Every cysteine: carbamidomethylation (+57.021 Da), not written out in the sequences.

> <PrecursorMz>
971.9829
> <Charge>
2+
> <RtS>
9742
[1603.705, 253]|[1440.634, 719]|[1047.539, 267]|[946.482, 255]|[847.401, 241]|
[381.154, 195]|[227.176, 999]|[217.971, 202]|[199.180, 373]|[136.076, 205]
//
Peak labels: 136.076 imm Y; 199.180 a2; 227.176 b2; 847.401 y7; 946.482 y8; 1047.539 y9; 1440.634 y12; 1603.705 y13
First choice: LLLYDYDTVELANMNR, 0.90
PTMs: none
Elemental formula: C86H135N21O28S
Calculated mass: 1941.9506 Da
Matched intensity: 89%
Cleavages seen: 6 of 15

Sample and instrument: The digesting enzyme was trypsin. The experiment used Q Exactive as its mass spectrometer.